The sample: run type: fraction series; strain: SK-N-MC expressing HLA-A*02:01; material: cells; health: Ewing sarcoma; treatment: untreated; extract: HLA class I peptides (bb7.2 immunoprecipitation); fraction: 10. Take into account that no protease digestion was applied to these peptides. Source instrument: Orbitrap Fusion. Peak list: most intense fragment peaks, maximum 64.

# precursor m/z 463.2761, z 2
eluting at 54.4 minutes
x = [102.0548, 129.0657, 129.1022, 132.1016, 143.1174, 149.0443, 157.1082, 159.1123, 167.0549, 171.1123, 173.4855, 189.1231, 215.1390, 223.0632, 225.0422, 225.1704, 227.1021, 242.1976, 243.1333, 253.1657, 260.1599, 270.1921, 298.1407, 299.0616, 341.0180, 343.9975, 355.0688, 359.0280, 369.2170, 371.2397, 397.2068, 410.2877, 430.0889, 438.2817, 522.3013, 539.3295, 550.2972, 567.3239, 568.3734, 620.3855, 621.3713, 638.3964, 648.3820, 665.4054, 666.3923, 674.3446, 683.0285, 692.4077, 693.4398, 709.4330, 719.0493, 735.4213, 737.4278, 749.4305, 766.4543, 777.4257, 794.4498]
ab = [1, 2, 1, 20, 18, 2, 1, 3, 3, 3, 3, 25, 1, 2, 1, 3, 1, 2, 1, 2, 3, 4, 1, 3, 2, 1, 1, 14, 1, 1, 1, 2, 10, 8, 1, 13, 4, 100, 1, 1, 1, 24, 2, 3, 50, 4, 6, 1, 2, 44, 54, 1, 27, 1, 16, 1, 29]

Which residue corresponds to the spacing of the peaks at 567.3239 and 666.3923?
The residue mass of valine (V) is 99.0684, which matches the gap of 99.0684.

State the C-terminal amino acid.
Leucine or isoleucine, symbol L/I.

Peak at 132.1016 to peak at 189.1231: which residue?
Delta = 57.0215; match: glycine (G) (residue mass 57.0215).

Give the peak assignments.
132.10 is y1+; 189.12 is y2+; 260.16 is y3+; 270.19 is b2+; 438.28 is b4+; 567.32 is b5+; 666.39 is b6+; 737.43 is b7+; 369.22 is b7++; 794.45 is b8+; 171.11 is y2-H2O+; 253.17 is b2-NH3+; 550.30 is b5-NH3+; 648.38 is b6-H2O+; 777.43 is b8-NH3+; 242.20 is a2+; 410.29 is a4+; 539.33 is a5+; 638.40 is a6+; 709.43 is a7+; 766.45 is a8+; 129.07 is AG internal; 298.14 is PAE internal; 397.21 is PAEV internal; 102.05 is immonium E

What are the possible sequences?
1) RLPAEVAGL | very strong, 99%

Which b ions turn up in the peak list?
b2, b4, b5, b6, b7 and b8.

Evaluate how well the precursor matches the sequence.
The error is -1.7 ppm relative to the theoretical m/z of 463.2769.

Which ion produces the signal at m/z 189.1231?
Identity of m/z 189.1231: y2+ - the last 2 residues (GL), charge 1+.

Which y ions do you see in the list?
y1, y2 and y3.